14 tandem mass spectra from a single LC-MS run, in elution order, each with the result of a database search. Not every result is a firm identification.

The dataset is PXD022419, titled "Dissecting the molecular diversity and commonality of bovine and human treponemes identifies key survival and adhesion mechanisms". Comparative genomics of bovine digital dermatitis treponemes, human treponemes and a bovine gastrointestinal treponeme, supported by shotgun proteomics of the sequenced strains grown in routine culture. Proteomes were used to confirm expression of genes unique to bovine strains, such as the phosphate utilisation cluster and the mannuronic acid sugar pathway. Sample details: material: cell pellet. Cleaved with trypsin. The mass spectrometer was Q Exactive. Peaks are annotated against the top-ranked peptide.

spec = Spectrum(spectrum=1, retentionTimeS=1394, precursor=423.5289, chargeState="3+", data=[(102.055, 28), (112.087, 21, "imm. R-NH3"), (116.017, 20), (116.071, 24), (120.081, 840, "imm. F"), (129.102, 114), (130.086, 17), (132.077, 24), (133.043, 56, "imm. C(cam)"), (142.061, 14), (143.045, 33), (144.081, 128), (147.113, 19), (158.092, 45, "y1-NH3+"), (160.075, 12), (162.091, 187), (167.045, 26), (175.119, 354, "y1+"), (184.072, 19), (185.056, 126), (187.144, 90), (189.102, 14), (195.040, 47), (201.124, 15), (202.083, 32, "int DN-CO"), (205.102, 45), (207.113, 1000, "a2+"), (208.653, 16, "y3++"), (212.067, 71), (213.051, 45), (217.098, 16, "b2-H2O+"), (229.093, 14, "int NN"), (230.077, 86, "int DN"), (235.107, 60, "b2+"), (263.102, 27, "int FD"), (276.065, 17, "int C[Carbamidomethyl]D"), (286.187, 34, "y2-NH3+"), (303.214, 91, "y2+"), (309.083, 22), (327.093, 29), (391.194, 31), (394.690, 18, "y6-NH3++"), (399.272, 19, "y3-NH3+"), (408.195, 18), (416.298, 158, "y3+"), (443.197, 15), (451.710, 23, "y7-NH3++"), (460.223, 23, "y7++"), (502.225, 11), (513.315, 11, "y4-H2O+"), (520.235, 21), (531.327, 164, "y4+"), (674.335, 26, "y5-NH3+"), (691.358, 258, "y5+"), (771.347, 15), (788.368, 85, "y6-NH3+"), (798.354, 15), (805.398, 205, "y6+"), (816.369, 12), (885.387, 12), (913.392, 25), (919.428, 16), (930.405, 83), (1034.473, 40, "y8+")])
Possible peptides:
- SFDNNC[Carbamidomethyl]DLKR (0.99)
Error: +2.6 ppm
Share of listed intensity explained: 72%
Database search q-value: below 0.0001
Stretches of unproven order: S1-F2

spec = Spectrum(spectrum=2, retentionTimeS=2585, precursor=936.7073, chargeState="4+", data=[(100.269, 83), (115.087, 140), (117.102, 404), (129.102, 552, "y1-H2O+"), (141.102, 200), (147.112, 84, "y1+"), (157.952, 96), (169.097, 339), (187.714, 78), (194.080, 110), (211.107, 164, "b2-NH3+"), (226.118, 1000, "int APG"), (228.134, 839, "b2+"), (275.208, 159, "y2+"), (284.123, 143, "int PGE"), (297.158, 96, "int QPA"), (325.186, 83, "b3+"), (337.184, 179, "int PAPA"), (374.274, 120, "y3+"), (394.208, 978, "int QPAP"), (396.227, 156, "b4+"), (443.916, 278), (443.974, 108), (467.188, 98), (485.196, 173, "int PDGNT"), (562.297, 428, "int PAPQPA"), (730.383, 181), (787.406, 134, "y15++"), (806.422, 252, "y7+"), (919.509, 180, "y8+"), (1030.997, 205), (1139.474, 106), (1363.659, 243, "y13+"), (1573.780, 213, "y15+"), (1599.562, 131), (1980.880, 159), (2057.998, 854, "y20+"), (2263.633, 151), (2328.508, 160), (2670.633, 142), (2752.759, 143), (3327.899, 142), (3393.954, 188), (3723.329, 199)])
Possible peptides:
- VQPAPQPAPAPGESGNTSPDGNTPLGGTNDLSTEDVKK (0.90)
Error: +2.1 ppm
Share of listed intensity explained: 65%
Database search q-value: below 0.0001
Stretches of unproven order: V1-Q2, P5-S18, P19-T23, P24-L25, G26-D30, S32-D35

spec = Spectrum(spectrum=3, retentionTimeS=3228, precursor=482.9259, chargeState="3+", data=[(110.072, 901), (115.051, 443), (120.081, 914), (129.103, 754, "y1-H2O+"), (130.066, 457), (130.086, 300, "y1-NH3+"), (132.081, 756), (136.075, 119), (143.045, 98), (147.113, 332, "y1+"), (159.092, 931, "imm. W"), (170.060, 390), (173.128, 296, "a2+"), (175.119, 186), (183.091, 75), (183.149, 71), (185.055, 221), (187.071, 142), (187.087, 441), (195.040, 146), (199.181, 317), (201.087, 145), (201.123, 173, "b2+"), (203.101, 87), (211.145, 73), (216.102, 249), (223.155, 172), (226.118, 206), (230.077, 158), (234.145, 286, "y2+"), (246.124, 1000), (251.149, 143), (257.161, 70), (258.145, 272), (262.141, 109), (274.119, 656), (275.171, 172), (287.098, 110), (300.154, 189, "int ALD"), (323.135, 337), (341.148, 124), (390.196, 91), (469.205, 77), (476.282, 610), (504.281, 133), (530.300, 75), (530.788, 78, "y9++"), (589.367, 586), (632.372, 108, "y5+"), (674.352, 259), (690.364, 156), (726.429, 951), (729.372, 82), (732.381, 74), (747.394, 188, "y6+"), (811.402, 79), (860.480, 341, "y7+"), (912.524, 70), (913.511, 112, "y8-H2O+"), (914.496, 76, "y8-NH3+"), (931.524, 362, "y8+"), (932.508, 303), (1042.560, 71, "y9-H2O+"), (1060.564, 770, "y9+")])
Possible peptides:
- ISWEALDRLESK (0.99)
Error: +3.1 ppm
Share of listed intensity explained: 29%
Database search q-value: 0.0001
Stretches of unproven order: I1-S2, R8-E10

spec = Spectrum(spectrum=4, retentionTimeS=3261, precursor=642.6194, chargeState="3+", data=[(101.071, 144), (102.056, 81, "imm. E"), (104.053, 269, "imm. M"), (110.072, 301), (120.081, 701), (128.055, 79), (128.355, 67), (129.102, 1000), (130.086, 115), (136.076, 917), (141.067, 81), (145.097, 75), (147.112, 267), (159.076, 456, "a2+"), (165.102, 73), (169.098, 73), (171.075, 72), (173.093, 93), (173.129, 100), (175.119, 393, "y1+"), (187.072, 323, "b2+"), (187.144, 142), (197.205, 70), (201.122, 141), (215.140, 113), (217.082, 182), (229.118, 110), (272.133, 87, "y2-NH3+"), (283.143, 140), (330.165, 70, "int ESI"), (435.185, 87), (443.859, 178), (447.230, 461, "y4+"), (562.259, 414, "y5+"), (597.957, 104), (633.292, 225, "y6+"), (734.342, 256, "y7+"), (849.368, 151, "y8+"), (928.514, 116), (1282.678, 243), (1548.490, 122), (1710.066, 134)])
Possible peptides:
- DATDESIMTLDTADSANR (0.90)
Error: +2.3 ppm
Share of listed intensity explained: 35%
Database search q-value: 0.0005
Stretches of unproven order: D1-A2, T3-L10, S15-N17

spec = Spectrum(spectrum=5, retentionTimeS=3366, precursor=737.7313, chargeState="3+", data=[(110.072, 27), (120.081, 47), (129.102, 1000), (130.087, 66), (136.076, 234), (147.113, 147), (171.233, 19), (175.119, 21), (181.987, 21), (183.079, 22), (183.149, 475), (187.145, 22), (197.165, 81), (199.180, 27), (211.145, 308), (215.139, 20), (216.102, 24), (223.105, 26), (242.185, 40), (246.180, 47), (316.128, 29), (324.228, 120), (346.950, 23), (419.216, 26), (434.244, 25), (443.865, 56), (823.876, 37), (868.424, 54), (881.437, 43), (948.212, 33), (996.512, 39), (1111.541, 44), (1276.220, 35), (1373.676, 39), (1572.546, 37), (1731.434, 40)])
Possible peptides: not identified

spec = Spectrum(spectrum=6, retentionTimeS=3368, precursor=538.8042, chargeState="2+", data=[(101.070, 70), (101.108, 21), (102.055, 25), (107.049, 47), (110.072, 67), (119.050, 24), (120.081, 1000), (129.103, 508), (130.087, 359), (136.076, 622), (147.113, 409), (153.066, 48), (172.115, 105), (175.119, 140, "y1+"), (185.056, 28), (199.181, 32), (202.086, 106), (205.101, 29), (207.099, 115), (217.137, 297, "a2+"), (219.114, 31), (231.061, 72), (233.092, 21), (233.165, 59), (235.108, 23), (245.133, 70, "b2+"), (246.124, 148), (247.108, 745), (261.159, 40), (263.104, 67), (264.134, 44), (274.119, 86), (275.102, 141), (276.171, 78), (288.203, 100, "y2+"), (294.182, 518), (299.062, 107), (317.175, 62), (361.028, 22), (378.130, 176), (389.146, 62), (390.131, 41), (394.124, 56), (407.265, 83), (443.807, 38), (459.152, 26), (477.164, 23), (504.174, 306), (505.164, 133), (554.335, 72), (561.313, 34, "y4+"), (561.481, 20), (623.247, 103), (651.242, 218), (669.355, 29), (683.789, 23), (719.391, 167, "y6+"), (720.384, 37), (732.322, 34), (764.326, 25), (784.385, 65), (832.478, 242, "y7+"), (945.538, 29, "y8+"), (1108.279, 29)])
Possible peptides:
- MLLSAC[Carbamidomethyl]ILR (0.90)
Error: +5.2 ppm
Share of listed intensity explained: 13%
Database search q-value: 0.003
Stretches of unproven order: S4-A5, C6-I7

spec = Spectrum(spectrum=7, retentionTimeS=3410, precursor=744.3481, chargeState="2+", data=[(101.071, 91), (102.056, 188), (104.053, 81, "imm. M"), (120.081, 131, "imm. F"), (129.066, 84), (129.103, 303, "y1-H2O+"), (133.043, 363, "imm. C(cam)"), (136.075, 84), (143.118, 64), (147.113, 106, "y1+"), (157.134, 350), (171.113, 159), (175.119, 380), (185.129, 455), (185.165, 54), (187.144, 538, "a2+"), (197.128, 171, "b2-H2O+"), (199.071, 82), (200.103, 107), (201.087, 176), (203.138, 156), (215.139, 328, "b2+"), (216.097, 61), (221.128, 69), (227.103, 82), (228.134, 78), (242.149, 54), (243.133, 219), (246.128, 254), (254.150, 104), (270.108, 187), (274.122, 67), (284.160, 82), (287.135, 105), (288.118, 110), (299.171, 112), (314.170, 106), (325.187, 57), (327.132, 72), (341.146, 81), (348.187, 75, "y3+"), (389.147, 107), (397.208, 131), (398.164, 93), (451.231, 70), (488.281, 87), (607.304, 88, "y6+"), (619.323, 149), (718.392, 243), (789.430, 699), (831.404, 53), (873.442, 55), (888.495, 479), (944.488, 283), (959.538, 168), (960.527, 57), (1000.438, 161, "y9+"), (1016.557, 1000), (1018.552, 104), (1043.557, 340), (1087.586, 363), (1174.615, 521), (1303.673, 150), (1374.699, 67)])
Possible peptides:
- TLC[Carbamidomethyl]IDFMASTSNK (0.90)
Error: +1.4 ppm
Share of listed intensity explained: 20%
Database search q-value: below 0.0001
Stretches of unproven order: T1-L2, C3-I4, D5-M7, A8-T10, S11-N12

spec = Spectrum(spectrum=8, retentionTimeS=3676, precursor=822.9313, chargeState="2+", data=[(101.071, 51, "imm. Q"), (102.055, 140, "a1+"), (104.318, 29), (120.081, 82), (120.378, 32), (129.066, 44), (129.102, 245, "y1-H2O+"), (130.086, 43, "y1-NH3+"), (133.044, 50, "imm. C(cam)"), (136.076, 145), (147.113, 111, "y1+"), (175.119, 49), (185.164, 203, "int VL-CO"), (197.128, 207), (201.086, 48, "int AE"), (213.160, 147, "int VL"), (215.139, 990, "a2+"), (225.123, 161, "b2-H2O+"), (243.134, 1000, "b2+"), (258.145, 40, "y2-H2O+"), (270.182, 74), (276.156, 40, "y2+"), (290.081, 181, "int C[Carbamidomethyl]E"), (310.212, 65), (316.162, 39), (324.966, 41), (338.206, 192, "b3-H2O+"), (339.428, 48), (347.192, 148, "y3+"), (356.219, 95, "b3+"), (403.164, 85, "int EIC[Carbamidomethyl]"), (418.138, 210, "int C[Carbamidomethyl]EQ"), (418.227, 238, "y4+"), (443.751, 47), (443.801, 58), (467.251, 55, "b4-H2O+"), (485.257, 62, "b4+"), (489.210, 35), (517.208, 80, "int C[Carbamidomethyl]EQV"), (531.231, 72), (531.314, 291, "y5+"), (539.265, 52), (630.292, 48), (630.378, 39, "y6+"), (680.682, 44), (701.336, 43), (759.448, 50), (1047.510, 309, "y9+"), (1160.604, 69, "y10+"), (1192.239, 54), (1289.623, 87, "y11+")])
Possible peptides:
- ELIEIC[Carbamidomethyl]EQVLAAEK (0.99)
Error: +2.4 ppm
Share of listed intensity explained: 80%
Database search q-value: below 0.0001
Stretches of unproven order: E1-L2, C6-Q8

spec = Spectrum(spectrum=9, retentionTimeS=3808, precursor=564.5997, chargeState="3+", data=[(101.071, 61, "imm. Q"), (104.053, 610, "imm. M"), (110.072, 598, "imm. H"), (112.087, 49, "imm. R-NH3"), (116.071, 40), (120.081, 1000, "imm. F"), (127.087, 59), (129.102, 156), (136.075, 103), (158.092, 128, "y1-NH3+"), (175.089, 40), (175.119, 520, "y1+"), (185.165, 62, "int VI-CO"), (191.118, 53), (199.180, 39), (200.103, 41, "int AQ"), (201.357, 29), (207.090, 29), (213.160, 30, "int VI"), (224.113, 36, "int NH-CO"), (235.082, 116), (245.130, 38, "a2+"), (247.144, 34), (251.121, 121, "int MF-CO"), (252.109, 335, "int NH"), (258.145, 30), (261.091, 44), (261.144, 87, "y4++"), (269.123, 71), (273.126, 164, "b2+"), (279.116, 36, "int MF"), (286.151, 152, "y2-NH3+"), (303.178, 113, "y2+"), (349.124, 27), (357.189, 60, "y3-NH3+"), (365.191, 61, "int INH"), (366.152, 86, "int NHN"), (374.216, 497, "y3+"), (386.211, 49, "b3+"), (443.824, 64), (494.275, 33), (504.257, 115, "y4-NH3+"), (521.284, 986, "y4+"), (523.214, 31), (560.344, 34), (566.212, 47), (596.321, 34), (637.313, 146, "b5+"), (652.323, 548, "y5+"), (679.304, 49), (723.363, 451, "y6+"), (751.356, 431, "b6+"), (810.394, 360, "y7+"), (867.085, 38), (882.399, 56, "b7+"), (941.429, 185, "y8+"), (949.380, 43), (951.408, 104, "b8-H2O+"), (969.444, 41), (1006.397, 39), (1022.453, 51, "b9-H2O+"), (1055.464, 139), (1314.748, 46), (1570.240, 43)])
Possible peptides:
- [Acetyl]-MVINHNMSAMFAQR (0.99)
Error: +1.8 ppm
Share of listed intensity explained: 84%
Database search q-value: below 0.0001
Stretches of unproven order: M1-V2, N4-H5

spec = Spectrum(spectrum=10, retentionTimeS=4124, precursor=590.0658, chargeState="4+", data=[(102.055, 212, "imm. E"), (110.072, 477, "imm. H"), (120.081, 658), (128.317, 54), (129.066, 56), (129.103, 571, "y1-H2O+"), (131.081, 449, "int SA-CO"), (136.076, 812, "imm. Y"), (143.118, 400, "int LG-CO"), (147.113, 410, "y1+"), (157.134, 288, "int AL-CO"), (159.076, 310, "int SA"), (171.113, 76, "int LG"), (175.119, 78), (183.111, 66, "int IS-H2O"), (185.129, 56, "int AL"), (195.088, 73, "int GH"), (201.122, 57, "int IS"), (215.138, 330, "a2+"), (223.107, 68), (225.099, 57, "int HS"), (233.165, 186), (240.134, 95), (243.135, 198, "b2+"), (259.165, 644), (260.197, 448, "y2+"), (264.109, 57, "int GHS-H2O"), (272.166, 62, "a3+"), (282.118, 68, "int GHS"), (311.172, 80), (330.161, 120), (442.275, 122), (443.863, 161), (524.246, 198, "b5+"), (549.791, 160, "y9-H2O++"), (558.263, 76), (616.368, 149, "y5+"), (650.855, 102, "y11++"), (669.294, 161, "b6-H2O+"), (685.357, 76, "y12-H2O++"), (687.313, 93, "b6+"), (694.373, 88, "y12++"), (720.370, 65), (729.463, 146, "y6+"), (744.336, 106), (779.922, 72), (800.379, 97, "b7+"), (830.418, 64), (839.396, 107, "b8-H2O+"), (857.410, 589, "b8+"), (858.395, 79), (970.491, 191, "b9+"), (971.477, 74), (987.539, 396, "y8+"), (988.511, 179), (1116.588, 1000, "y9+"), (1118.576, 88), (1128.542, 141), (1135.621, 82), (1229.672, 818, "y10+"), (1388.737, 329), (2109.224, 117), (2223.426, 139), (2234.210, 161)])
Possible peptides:
- IEGHSYLGISALEEEIRAELK (0.99)
Error: +2.8 ppm
Share of listed intensity explained: 71%
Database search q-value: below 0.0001
Stretches of unproven order: I1-E2, G3-S5, R17-E19

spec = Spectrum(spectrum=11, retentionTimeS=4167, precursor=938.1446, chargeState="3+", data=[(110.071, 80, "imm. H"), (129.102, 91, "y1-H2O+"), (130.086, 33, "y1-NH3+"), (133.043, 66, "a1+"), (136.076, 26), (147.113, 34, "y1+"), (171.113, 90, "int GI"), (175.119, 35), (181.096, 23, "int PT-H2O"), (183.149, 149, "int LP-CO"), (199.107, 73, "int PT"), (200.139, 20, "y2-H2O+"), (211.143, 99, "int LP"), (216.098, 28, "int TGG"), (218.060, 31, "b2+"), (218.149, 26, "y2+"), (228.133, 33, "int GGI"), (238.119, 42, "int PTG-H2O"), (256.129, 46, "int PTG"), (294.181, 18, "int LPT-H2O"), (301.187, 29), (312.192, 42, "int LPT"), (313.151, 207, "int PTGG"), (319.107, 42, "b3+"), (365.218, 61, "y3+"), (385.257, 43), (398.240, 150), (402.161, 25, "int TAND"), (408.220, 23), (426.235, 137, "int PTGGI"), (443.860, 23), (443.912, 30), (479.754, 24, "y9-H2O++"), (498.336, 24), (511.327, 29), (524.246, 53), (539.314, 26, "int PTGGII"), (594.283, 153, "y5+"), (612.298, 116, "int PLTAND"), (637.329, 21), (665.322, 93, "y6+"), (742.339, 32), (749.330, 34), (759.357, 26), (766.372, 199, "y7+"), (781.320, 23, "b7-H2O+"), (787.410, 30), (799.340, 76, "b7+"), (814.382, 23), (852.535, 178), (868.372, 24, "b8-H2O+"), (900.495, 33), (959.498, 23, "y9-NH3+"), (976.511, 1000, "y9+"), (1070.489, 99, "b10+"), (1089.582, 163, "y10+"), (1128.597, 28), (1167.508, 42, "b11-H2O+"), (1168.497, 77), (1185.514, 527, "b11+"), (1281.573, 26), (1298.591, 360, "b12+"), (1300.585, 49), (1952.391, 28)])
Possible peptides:
- C[Carbamidomethyl]GTETIHSLADLPTGGIIPLTANDFAK (0.99)
Error: +0.2 ppm
Share of listed intensity explained: 81%
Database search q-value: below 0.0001
Stretches of unproven order: C1-G2, E4-H7, S8-A10, P13-I17, P19-L20, N23-D24

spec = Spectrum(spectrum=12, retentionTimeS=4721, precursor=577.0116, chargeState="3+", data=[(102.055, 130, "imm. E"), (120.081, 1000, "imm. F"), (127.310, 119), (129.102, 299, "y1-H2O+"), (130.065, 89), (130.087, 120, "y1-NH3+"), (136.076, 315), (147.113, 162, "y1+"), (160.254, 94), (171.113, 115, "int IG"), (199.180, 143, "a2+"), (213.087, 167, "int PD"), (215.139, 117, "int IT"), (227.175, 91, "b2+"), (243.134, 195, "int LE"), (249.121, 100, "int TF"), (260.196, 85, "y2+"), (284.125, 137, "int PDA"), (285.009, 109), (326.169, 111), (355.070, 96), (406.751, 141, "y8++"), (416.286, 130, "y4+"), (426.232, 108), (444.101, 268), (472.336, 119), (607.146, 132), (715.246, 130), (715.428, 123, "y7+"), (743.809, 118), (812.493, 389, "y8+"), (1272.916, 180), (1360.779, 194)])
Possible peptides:
- ILEITFTVPDAIGVLK (0.90)
Error: +3.3 ppm
Share of listed intensity explained: 63%
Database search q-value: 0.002
Stretches of unproven order: E3-V8, D10-I12, G13-V14

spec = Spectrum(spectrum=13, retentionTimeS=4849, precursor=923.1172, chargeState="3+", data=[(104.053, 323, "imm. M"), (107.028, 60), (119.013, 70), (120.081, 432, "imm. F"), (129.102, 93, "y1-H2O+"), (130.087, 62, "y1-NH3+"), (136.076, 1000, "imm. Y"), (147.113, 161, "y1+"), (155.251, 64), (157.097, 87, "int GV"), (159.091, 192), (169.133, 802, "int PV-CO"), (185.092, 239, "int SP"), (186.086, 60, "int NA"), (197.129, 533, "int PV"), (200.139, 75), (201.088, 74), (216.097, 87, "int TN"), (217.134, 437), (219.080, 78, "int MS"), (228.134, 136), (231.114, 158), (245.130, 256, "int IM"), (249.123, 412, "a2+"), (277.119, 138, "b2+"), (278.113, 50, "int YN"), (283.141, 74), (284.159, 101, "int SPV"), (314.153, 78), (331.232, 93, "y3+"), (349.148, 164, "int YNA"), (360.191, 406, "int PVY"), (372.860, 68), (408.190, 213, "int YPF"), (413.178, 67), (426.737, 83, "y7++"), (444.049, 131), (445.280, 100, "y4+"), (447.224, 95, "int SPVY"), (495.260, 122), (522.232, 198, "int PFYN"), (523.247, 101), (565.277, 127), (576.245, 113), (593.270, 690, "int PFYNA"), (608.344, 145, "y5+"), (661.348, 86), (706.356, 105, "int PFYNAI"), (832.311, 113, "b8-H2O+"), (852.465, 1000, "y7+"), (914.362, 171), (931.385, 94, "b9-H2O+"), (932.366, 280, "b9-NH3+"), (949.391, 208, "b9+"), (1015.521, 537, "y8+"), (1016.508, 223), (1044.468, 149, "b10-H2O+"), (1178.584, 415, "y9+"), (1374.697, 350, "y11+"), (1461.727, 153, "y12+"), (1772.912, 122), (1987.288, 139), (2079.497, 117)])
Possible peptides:
- EFTNEGDGVIIMSPVYYPFYNAIK (0.90)
Error: +1.7 ppm
Share of listed intensity explained: 78%
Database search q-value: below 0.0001
Stretches of unproven order: E1-F2, T3-V9, I10-M12, P14-V15, P18-F19, A22-I23

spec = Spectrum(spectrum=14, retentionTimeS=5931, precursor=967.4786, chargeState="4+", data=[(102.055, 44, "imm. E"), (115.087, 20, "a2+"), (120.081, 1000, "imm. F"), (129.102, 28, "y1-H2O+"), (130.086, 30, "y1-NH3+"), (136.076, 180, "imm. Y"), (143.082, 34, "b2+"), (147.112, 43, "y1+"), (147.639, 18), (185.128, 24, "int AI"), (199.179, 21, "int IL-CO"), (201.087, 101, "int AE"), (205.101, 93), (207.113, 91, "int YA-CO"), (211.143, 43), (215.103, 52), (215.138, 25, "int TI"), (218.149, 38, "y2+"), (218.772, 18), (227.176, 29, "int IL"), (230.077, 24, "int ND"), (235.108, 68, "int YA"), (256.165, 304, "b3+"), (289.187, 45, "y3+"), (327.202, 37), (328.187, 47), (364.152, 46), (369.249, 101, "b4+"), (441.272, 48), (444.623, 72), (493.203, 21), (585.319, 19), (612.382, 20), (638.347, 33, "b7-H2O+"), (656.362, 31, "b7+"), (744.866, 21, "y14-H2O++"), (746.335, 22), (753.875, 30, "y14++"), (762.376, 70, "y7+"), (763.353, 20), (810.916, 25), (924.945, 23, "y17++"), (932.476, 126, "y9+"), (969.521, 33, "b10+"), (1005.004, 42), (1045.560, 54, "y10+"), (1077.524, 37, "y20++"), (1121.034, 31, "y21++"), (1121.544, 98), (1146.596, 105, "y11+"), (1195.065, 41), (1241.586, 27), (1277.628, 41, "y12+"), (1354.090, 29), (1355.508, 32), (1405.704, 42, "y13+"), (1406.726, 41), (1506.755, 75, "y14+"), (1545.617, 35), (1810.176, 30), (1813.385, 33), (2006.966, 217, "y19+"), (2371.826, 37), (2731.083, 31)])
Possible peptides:
- AAILADTIAEYAEFFSFGTNDLTQMTLGISRDDAAK (0.99)
Error: +3.4 ppm
Share of listed intensity explained: 75%
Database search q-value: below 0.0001
Stretches of unproven order: A5-T7, I8-E10, Y11-F15, G18-T19, N20-L22, G28-I29, S30-D33